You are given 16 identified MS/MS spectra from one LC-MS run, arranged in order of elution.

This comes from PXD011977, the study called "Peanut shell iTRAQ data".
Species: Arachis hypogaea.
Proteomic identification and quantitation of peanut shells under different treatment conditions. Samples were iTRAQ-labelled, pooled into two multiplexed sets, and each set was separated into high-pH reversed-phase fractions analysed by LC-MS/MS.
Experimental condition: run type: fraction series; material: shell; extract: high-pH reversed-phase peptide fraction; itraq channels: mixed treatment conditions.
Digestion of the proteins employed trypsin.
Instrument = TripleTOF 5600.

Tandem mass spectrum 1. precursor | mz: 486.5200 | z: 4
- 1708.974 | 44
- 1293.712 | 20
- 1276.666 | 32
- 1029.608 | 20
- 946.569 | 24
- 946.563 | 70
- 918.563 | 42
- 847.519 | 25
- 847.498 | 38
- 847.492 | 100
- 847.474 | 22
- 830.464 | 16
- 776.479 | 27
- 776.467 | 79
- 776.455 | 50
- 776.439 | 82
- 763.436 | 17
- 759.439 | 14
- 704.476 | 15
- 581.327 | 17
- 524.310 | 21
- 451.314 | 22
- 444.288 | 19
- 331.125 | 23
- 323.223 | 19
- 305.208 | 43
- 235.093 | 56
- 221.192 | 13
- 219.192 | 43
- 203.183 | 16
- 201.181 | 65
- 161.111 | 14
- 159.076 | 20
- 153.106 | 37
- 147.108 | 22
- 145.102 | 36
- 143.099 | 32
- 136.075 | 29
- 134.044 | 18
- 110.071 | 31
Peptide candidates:
* (itraq8)-RVTDAVTGGDK(itraq8)TD 0.99
Calculated monoisotopic mass: 1942.0581 Da | Explained intensity: 39% | Backbone bonds with an ion: 8 of 12
Annotation: 134.044 is y1, 235.093 is y2, 331.125 is internal-TGGD, 524.310 is b7++, 581.327 is b9++, 759.439 is b4-NH3, 776.455 is b4, 830.464 is b5-NH3, 847.492 is b5, 918.563 is a6, 946.563 is b6, 1029.608 is b7-H2O, 1276.666 is b10, 1708.974 is b11

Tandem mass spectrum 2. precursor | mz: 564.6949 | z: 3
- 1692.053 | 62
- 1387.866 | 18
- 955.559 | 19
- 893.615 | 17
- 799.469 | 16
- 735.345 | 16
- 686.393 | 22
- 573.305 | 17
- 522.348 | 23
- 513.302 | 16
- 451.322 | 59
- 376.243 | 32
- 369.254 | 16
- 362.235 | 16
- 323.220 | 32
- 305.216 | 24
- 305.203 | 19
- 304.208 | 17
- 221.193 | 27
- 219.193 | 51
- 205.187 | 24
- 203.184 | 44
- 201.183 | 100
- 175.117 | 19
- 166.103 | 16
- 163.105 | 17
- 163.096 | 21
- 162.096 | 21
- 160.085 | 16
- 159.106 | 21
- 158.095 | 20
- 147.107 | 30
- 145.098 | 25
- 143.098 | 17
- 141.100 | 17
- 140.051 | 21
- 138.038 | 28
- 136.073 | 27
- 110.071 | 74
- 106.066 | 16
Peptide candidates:
* (itraq8)-K(itraq8)GVLIVNNAR 0.90
Calculated monoisotopic mass: 1691.0667 Da | Explained intensity: 16% | Backbone bonds with an ion: 5 of 9
Annotation: 175.117 is y1, 369.254 is b1++, 573.305 is y5, 686.393 is y6, 799.469 is y7, 955.559 is y9, 1692.053 is parent

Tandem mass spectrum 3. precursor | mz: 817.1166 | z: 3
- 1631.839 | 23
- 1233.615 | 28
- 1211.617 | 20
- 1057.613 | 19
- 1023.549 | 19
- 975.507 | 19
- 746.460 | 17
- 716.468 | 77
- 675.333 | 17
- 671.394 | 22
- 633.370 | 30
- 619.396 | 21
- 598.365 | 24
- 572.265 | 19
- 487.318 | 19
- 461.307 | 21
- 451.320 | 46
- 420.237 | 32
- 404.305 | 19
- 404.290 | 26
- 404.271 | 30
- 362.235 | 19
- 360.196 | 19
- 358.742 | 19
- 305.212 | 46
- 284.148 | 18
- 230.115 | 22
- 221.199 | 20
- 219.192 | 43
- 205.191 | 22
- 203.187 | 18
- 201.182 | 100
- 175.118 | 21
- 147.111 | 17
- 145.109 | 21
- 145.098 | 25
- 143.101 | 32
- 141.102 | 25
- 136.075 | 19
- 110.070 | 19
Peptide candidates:
* (itraq8)-VTQIMNDK(itraq8)DEESK(itraq8) 0.90
Calculated monoisotopic mass: 2448.3298 Da | Explained intensity: 14% | Backbone bonds with an ion: 3 of 12
Annotation: 305.212 is whole tag, 451.320 is y1, 487.318 is b2-H2O, 746.460 is b4, 1023.549 is y12++

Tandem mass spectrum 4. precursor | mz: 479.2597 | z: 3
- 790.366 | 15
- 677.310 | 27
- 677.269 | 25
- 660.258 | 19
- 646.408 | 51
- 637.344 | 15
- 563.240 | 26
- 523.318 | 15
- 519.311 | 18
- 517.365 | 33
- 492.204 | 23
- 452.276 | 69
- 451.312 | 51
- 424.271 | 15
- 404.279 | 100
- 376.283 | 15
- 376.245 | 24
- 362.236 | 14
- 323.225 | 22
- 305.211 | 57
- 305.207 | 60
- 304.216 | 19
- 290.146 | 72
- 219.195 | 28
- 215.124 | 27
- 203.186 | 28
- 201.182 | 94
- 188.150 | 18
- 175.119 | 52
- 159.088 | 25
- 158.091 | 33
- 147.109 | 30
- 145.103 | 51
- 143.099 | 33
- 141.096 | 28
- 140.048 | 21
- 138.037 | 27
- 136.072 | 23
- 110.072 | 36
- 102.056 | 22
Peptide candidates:
* (itraq8)-VLELNASDDR 0.99
Calculated monoisotopic mass: 1434.7621 Da | Explained intensity: 38% | Backbone bonds with an ion: 7 of 9
Annotation: 102.056 is immonium E, 158.091 is y1-NH3, 175.119 is y1, 290.146 is y2, 305.211 is whole tag, 376.283 is a1, 404.279 is b1, 492.204 is y4, 517.365 is b2, 563.240 is y5, 646.408 is b3, 660.258 is y6-NH3, 790.366 is y7

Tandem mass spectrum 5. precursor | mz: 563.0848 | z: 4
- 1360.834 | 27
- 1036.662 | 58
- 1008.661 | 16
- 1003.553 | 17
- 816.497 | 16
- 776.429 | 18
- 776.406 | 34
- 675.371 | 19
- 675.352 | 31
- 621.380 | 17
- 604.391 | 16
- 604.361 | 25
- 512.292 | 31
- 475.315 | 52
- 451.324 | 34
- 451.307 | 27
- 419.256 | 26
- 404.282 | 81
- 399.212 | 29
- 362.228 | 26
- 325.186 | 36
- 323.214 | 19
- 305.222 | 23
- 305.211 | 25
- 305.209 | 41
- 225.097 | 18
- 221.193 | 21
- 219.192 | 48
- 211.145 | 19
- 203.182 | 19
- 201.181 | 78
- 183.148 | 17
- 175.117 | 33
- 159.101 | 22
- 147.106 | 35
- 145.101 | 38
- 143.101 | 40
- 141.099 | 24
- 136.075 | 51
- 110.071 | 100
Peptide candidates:
* (itraq8)-VAEK(itraq8)PLNLTYIHSR 0.99
Calculated monoisotopic mass: 2248.3153 Da | Explained intensity: 52% | Backbone bonds with an ion: 10 of 13
Annotation: 110.071 is immonium H, 136.075 is immonium Y, 175.117 is y1, 183.148 is internal-PL-CO, 211.145 is internal-PL, 225.097 is internal-HS, 305.211 is whole tag, 325.186 is internal-PLN, 399.212 is y3, 404.282 is b1, 475.315 is b2, 512.292 is y4, 604.361 is b3, 675.352 is y5, 776.406 is y6, 1008.661 is a4, 1036.662 is b4, 1360.834 is b7

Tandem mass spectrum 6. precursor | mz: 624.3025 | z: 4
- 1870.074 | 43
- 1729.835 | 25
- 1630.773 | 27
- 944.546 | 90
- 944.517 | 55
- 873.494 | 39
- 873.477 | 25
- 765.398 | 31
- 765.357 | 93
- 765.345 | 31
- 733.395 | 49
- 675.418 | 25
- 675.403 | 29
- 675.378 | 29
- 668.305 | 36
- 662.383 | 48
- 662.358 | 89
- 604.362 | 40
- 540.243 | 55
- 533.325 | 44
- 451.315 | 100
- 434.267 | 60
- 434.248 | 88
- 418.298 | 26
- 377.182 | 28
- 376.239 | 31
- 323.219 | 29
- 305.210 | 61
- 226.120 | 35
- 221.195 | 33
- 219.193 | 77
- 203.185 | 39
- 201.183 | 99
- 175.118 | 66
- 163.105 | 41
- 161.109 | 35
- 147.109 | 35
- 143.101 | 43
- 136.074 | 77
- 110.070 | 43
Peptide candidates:
* (itraq8)-ELDAFDQQNHGAVPQYSDR 0.99
Calculated monoisotopic mass: 2493.1827 Da | Explained intensity: 38% | Backbone bonds with an ion: 9 of 18
Annotation: 110.070 is immonium H, 136.074 is immonium Y, 175.118 is y1, 305.210 is whole tag, 377.182 is y3, 434.248 is b1, 540.243 is y4, 662.358 is b3, 668.305 is y5, 733.395 is b4, 765.357 is y6, 1630.773 is b12, 1729.835 is b13

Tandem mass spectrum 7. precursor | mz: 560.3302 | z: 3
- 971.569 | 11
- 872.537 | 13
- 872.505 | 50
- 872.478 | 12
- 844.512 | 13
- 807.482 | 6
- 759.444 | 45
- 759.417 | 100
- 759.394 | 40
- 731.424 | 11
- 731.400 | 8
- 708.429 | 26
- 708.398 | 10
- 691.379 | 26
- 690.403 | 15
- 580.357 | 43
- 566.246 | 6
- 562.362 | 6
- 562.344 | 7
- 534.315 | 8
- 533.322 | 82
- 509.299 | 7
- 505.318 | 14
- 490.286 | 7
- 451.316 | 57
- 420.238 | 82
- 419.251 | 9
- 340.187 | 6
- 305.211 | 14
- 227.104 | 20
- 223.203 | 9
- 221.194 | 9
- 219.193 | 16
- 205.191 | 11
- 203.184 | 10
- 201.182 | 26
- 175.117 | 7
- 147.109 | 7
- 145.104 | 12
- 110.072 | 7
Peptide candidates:
* (itraq8)-DLPELVQEK(itraq8) 0.99
Calculated monoisotopic mass: 1677.9763 Da | Explained intensity: 58% | Backbone bonds with an ion: 7 of 8
Annotation: 227.104 is internal-PE, 305.211 is whole tag, 340.187 is internal-LPE, 420.238 is b1, 451.316 is y1, 533.322 is b2, 562.344 is y2-H2O, 580.357 is y2, 690.403 is y3-H2O, 731.424 is a4, 759.417 is b4, 807.482 is y4, 872.505 is b5, 971.569 is b6

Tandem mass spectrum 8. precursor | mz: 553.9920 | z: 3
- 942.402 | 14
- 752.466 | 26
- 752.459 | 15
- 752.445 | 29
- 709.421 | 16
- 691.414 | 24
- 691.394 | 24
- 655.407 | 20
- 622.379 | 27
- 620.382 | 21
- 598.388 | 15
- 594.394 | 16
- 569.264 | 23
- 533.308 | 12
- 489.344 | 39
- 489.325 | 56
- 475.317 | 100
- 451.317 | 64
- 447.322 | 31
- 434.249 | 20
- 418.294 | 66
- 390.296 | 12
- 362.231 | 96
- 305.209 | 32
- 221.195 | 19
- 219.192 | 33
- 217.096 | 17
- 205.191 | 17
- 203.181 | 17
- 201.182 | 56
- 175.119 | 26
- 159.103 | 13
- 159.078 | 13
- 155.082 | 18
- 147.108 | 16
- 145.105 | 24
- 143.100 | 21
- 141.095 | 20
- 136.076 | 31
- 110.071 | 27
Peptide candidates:
* (itraq8)-GLFSAQPGFK(itraq8) 0.99
Calculated monoisotopic mass: 1658.9606 Da | Explained intensity: 39% | Backbone bonds with an ion: 8 of 9
Annotation: 305.209 is whole tag, 362.231 is b1, 447.322 is a2, 451.317 is y1, 475.317 is b2, 594.394 is a3, 598.388 is y2, 622.379 is b3, 655.407 is y3, 691.414 is b4-H2O, 709.421 is b4, 752.459 is y4

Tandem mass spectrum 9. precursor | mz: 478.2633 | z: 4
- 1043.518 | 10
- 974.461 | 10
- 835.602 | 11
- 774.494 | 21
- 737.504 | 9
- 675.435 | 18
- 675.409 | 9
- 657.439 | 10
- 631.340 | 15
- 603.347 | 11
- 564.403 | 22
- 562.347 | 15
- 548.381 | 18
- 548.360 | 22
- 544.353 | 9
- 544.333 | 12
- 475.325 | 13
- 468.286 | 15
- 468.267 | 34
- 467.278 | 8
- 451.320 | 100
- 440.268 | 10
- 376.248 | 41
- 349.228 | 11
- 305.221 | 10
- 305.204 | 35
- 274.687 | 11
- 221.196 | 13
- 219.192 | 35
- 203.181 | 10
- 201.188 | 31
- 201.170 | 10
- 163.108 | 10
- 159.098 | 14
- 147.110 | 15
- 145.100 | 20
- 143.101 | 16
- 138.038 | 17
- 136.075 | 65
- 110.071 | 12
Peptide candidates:
* (itraq8)-YYLDDSADVIK(itraq8) 0.99
Calculated monoisotopic mass: 1909.0294 Da | Explained intensity: 34% | Backbone bonds with an ion: 5 of 10
Annotation: 136.075 is immonium Y, 451.320 is y1, 468.267 is b1, 564.403 is y2, 603.347 is a2, 631.340 is b2, 974.461 is b5, 1043.518 is b6-H2O

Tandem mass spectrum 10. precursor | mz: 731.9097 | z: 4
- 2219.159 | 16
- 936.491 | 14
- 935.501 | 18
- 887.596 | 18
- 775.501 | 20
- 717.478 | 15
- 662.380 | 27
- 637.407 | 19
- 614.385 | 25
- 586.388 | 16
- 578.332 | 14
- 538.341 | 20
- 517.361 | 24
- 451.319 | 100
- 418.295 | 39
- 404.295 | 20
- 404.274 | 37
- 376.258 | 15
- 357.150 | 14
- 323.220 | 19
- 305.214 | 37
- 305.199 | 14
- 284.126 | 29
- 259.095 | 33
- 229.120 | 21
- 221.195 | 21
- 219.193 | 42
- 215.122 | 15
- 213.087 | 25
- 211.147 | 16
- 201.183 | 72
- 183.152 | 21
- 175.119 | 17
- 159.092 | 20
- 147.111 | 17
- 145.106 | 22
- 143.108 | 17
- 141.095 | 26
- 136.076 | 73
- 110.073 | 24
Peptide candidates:
* (itraq8)-VISLGIGDTTEPIPDAITSAMSK(itraq8) 0.90
Calculated monoisotopic mass: 2923.6037 Da | Explained intensity: 22% | Backbone bonds with an ion: 6 of 22
Annotation: 404.274 is b1, 451.319 is y1, 517.361 is b2, 538.341 is y2, 586.388 is b3-H2O, 717.478 is b4, 887.596 is b6

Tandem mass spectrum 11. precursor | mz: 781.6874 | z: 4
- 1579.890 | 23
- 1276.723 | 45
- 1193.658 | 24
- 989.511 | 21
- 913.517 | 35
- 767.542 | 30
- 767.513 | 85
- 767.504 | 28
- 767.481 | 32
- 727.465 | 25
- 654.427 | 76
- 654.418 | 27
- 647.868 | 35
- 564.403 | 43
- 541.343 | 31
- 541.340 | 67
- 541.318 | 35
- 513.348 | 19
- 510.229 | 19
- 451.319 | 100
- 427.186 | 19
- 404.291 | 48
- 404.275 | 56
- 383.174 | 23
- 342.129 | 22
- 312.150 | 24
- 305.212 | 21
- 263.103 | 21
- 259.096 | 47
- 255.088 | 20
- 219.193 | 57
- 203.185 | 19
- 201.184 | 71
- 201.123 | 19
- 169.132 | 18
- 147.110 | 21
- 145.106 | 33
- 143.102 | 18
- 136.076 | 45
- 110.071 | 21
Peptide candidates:
* (itraq8)-VHILPVDDTVEGVTGNLFDAYLK(itraq8) 0.90
Calculated monoisotopic mass: 3122.7113 Da | Explained intensity: 49% | Backbone bonds with an ion: 10 of 22
Annotation: 110.071 is immonium H, 136.076 is immonium Y, 201.123 is internal-TV, 263.103 is internal-FD, 305.212 is whole tag, 404.275 is b1, 427.186 is internal-PVDD, 451.319 is y1, 513.348 is a2, 541.340 is b2, 564.403 is y2, 647.868 is b9++, 654.427 is b3, 727.465 is y3, 767.504 is b4, 913.517 is y5, 1276.723 is b9-H2O, 1579.890 is b12

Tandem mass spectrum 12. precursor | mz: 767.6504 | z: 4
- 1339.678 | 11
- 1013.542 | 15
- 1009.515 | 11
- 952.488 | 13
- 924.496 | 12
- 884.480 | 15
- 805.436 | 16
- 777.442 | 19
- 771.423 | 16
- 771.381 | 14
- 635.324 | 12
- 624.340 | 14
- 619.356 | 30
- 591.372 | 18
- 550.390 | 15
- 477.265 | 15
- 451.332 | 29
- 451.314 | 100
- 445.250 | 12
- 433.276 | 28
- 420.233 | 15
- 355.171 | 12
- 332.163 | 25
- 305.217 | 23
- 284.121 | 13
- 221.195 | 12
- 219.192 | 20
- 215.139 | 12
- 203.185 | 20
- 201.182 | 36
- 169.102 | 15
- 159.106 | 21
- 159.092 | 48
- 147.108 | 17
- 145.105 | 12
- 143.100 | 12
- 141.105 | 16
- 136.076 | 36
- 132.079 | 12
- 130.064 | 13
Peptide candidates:
* (itraq8)-QWWFGGGTDLTPAYIFEEDVK(itraq8) 0.90
Calculated monoisotopic mass: 3066.5588 Da | Explained intensity: 47% | Backbone bonds with an ion: 7 of 20
Annotation: 136.076 is immonium Y, 159.092 is immonium W, 305.217 is whole tag, 332.163 is internal-PAY, 433.276 is b1, 445.250 is internal-PAYI, 451.314 is y1, 550.390 is y2, 619.356 is b2, 777.442 is a3, 805.436 is b3, 952.488 is b4, 1009.515 is b5

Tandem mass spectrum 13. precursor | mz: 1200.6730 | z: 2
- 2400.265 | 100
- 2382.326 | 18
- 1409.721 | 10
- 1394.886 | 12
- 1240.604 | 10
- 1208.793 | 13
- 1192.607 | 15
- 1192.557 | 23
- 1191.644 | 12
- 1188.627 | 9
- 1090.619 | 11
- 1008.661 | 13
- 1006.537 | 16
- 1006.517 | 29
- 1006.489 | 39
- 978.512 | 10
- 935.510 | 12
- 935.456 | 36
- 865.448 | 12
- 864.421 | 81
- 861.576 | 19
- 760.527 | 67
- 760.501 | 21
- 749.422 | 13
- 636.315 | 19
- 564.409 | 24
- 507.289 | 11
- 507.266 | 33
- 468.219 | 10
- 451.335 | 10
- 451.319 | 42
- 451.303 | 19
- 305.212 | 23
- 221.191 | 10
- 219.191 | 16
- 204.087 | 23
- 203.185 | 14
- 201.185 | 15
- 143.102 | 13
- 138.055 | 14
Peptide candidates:
* (itraq8)-SDELDAAWSLFTPVLK(itraq8) 0.99
Calculated monoisotopic mass: 2399.3198 Da | Explained intensity: 47% | Backbone bonds with an ion: 10 of 15
Annotation: 305.212 is whole tag, 451.319 is y1, 507.266 is b2, 564.409 is y2, 636.315 is b3, 760.527 is y4, 861.576 is y5, 864.421 is b5, 935.456 is b6, 1006.489 is b7, 1191.644 is parent-H2O++, 1192.557 is b8

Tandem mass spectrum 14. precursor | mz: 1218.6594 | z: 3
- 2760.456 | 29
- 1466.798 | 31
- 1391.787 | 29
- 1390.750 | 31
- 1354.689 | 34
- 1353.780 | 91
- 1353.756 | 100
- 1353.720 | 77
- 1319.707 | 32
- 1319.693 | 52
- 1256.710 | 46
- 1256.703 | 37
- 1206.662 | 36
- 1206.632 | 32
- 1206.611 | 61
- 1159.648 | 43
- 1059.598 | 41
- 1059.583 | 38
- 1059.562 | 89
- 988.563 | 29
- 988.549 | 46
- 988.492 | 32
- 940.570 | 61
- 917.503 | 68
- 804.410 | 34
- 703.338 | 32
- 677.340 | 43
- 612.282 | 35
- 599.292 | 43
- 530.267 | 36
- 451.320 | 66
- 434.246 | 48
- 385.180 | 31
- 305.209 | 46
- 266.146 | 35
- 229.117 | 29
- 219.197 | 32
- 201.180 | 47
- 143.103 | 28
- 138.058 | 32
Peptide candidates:
* (itraq8)-EGPDTIAAFIAEPVMGAGGVIPPPATYFEK(itraq8) 0.90
Calculated monoisotopic mass: 3652.9312 Da | Explained intensity: 30% | Backbone bonds with an ion: 11 of 29
Annotation: 451.320 is y1, 804.410 is b5, 917.503 is b6, 1059.562 is b8, 1159.648 is y7, 1206.632 is b9, 1256.703 is y8, 1319.707 is b10, 1353.720 is y9, 1390.750 is b11, 1466.798 is y10

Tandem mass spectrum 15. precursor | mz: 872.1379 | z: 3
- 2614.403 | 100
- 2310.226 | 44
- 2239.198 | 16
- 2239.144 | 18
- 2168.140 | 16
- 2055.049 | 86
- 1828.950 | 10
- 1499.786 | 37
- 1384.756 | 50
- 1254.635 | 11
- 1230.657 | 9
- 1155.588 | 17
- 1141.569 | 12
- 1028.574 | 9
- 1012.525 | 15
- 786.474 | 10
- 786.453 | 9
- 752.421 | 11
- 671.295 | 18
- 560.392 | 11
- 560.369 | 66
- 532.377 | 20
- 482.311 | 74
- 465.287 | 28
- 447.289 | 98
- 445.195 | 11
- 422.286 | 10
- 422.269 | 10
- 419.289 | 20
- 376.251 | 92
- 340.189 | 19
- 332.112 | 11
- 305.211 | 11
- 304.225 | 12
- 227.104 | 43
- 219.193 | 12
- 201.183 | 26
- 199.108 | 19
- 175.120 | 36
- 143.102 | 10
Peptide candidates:
* (itraq8)-AALPELTDDLLEEMMRPPLR 0.90
Calculated monoisotopic mass: 2613.3813 Da | Explained intensity: 88% | Backbone bonds with an ion: 8 of 19
Annotation: 175.120 is y1, 199.108 is internal-PE-CO, 227.104 is internal-PE, 332.112 is internal-TDD, 340.189 is internal-LPE, 376.251 is b1, 419.289 is a2, 445.195 is internal-LTDD, 447.289 is b2, 465.287 is y4-NH3, 482.311 is y4, 532.377 is a3, 560.369 is b3, 671.295 is internal-PELTDD, 752.421 is y6-NH3, 786.474 is b5, 1012.525 is y8-NH3, 1141.569 is y9-NH3, 1155.588 is b18-NH3++, 1230.657 is b9, 1254.635 is y10-NH3, 1384.756 is y11, 1499.786 is y12, 1828.950 is y15, 2055.049 is y17, 2168.140 is y18, 2239.144 is y19, 2310.226 is b18-NH3, 2614.403 is parent

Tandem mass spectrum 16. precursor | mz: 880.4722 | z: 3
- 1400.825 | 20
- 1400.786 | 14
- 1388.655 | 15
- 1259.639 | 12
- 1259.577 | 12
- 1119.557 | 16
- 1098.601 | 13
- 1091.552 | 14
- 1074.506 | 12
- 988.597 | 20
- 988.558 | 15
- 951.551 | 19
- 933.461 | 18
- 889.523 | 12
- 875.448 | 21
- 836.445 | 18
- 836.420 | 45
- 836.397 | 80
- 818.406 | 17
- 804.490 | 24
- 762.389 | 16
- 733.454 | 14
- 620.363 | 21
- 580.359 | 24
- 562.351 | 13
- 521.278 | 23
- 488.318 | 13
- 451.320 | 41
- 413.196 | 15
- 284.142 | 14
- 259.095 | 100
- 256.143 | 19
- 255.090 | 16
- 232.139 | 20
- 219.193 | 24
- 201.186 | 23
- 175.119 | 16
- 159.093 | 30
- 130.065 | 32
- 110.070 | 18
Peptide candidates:
* (itraq8)-TDNSNPWWTLLENAIEK(itraq8) 0.90
Calculated monoisotopic mass: 2638.3852 Da | Explained intensity: 31% | Backbone bonds with an ion: 6 of 16
Annotation: 159.093 is immonium W, 451.320 is y1, 521.278 is b2, 562.351 is y2-H2O, 580.359 is y2, 818.406 is b5-H2O, 836.397 is b5, 933.461 is b6, 1119.557 is b7, 1388.655 is b9-H2O